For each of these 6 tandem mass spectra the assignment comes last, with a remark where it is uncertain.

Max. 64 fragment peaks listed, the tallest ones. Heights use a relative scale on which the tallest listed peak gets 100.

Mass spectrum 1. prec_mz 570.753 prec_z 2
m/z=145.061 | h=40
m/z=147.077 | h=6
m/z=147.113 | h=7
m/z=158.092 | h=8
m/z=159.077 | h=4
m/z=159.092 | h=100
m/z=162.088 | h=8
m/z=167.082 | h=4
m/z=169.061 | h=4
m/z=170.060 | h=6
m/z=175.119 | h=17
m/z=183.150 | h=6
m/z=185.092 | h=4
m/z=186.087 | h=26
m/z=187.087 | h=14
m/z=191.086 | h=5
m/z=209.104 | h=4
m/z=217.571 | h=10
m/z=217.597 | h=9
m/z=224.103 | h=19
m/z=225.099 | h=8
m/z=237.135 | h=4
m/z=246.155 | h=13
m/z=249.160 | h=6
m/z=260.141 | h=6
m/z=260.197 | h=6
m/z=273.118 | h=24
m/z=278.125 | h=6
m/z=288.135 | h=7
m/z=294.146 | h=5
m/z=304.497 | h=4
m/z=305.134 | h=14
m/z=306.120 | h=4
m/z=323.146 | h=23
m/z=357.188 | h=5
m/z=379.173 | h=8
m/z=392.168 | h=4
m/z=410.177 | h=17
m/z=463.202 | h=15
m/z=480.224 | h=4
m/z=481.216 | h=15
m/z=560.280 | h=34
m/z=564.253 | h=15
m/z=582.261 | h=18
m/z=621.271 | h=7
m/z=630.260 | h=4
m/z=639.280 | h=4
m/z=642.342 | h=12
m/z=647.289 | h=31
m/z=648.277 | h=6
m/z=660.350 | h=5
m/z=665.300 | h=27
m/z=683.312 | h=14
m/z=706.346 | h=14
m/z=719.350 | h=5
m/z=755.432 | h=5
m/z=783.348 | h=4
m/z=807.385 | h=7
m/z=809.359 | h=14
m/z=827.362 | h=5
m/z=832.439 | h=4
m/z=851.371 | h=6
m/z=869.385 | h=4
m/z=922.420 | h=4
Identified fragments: 158.092 -> y1-NH3, 159.092 -> immonium W, 175.119 -> y1, 191.086 -> a2, 719.350 -> y5-NH3, 807.385 -> y6, 922.420 -> y7
Candidates:
1. M[Oxidation]ADAW[Trp->Kynurenin]EEIR (prob. 30%)
2. other (prob. 70%)

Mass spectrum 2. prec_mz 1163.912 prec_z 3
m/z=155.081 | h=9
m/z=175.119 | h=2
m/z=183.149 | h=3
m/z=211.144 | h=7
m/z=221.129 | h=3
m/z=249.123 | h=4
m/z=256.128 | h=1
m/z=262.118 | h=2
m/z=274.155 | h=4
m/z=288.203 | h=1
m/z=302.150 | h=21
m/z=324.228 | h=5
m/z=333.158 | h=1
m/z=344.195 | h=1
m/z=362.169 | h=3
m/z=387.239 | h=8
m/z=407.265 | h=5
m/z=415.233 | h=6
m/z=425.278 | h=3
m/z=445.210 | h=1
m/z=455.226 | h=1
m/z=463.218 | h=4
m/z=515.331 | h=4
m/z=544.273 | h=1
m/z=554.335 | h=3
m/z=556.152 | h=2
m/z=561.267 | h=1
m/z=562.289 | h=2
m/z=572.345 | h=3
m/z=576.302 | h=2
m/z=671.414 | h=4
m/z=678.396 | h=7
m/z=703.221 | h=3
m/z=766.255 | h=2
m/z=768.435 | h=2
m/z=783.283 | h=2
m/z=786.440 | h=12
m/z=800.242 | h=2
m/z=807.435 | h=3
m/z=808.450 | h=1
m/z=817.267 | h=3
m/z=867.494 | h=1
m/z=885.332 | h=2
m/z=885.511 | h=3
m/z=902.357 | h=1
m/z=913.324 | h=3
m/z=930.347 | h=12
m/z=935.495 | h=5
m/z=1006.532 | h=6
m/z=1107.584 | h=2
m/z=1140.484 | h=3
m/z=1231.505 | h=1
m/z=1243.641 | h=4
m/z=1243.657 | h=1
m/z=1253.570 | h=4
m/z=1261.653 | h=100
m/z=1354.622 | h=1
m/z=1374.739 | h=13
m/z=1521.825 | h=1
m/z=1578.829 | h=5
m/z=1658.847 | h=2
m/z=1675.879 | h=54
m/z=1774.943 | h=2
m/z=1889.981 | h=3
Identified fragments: 155.081 -> internal PG, 175.119 -> y1, 183.149 -> internal IP-CO, 211.144 -> internal IP, 221.129 -> internal TF-CO, 249.123 -> internal TF, 256.128 -> internal PGT, 262.118 -> internal FN, 288.203 -> y2, 302.150 -> internal PGF, 324.228 -> internal IPL, 333.158 -> internal AFN, 362.169 -> internal FVD, 415.233 -> internal PGFL, 425.278 -> internal PLIT, 455.226 -> internal PGTAQ, 463.218 -> internal TFVD, 515.331 -> y5, 556.152 -> b4, 572.345 -> internal PLITF, 671.414 -> internal PLITFV, 678.396 -> y6, 703.221 -> b5, 800.242 -> b6-NH3, 807.435 -> y7, 817.267 -> b6, 902.357 -> a7, 913.324 -> b7-NH3, 930.347 -> b7, 935.495 -> y8, 1006.532 -> y9, 1107.584 -> y10, 1140.484 -> b9, 1243.641 -> y12-H2O, 1253.570 -> b10, 1261.653 -> y12, 1354.622 -> b11, 1374.739 -> y13, 1578.829 -> y15, 1658.847 -> y16-NH3, 1675.879 -> y16, 1774.943 -> y17, 1889.981 -> y18
Candidates:
1. FC[+119.0041]DAFNIPLITFVDVPGFLPGTAQEYGGIIR (prob. 40%)
2. other (prob. 60%)

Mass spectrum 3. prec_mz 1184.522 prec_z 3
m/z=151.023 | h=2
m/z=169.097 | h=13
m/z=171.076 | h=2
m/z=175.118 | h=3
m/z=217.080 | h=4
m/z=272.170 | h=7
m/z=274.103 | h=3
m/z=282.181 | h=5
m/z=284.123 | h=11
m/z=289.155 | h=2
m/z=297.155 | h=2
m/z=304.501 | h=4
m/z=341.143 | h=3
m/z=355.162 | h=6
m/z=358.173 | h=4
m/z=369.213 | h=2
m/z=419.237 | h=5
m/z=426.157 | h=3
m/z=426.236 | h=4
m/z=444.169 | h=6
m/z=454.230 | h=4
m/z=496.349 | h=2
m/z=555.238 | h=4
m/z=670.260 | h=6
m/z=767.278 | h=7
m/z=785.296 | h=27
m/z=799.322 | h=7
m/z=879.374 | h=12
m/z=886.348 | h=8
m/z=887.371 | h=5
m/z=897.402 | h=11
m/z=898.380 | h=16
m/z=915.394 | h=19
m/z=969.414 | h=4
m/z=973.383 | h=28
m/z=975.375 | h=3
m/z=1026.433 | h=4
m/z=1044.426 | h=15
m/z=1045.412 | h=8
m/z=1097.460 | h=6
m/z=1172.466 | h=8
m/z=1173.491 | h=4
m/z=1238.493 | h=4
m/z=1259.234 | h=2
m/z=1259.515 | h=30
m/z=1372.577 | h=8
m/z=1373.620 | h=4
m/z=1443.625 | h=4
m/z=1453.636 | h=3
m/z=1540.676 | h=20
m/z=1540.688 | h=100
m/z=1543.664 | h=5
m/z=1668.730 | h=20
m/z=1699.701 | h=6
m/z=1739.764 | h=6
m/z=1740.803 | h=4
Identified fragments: 169.097 -> internal PA, 175.118 -> y1, 217.080 -> b2, 272.170 -> y2, 274.103 -> b3, 282.181 -> internal PAL, 284.123 -> internal PAD, 297.155 -> internal AGAP, 341.143 -> internal PADG, 355.162 -> internal PGEA, 369.213 -> internal PALS, 419.237 -> y3, 444.169 -> b5-H2O, 454.230 -> internal PADGL, 555.238 -> internal PGEAAE, 799.322 -> y6, 886.348 -> y7, 897.402 -> b10-H2O, 915.394 -> b10, 973.383 -> y8, 1026.433 -> y9-H2O, 1044.426 -> y9, 1097.460 -> y21-H2O²⁺, 1172.466 -> y10, 1259.515 -> y11, 1372.577 -> y12, 1443.625 -> y13, 1540.688 -> y14, 1668.730 -> y16, 1699.701 -> b18, 1739.764 -> y17
Candidates:
1. SEGSTPADGLPGEAAEDDLAGAPALSQASSGTC[+119.0041]FPR (prob. 40%)
2. other (prob. 60%)

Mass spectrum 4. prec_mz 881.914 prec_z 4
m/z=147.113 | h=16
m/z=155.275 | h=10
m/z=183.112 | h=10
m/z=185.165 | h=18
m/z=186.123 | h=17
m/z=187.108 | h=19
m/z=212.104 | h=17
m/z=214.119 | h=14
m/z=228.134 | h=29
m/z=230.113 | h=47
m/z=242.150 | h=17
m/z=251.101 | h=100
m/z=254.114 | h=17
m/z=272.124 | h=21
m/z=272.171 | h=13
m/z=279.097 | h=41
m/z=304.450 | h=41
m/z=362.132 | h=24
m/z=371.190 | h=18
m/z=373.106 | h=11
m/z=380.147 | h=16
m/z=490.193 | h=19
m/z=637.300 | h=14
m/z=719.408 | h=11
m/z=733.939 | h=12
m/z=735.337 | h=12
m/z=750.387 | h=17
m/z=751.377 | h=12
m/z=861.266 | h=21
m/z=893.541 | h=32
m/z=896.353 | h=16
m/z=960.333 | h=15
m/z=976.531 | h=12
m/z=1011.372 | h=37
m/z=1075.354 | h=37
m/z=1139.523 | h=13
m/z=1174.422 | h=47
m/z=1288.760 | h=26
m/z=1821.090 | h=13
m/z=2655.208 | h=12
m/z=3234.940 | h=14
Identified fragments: 147.113 -> y1, 251.101 -> a2, 279.097 -> b2, 362.132 -> b3-H2O, 380.147 -> b3, 490.193 -> b4-H2O, 735.337 -> b6, 861.266 -> y6, 960.333 -> y7, 1011.372 -> y8-CH4SO, 1075.354 -> y8, 1139.523 -> y19²⁺, 1174.422 -> y9
Candidates:
1. DYTQINVGNLELSANHNILQIVDVC[+119.0041]M[+15.9949]ESEK (prob. 35%)
2. other (prob. 65%)

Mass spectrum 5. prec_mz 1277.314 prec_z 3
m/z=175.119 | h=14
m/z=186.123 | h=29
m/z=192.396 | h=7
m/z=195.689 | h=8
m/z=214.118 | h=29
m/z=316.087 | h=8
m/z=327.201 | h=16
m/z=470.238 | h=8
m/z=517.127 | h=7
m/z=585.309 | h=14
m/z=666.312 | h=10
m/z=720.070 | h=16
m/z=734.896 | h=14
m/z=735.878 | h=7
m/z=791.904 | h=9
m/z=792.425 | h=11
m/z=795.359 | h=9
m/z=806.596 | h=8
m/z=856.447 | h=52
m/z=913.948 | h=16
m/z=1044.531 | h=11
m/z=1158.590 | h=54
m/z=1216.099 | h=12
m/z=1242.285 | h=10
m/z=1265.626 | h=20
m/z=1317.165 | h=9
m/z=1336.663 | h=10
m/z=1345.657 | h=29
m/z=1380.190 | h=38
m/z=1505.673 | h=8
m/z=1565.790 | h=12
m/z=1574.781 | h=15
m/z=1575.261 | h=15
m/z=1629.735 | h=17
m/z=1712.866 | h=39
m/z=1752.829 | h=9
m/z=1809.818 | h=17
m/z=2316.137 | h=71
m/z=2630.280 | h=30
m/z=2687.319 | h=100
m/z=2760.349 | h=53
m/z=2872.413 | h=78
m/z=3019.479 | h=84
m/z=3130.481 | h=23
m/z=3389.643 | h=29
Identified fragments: 175.119 -> y1, 186.123 -> a2, 214.118 -> b2, 327.201 -> b3, 585.309 -> y5, 666.312 -> b6-NH3, 734.896 -> y12²⁺, 856.447 -> y14²⁺, 913.948 -> y15²⁺, 1158.590 -> y19²⁺, 1216.099 -> y20²⁺, 1265.626 -> y21²⁺, 1380.190 -> y24²⁺, 1565.790 -> y13-NH3, 2316.137 -> y19, 2872.413 -> y25, 3019.479 -> y26, 3389.643 -> y29
Candidates:
1. NVLNNQQFLAGTVDTQFIDENPELFQLRPAQNR (prob. 90%)
Mods: none; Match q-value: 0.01; Cleavage: one end was not made by the enzyme

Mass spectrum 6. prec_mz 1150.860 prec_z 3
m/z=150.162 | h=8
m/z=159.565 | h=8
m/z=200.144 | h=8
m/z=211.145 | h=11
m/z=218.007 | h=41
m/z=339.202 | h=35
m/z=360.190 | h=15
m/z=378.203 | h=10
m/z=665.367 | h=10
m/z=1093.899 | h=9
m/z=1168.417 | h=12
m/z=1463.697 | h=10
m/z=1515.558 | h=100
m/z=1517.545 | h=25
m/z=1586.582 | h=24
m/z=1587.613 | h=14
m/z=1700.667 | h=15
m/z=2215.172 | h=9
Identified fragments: 211.145 -> internal PL, 339.202 -> internal PLQ, 360.190 -> b3-H2O, 378.203 -> b3, 1168.417 -> y9, 1515.558 -> y12, 1586.582 -> y13
Candidates:
1. YTIVVSATASDAAPLQYLAPYSGC[+119.0041]SMGEYFR (prob. 35%)
2. other (prob. 65%)

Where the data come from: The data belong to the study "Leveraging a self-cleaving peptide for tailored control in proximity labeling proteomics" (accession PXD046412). Organism(s): Homo sapiens. The enzyme used for digestion was trypsin. Recorded on Q Exactive HF. The software merged each recognised isotope cluster into one peak at charge 1.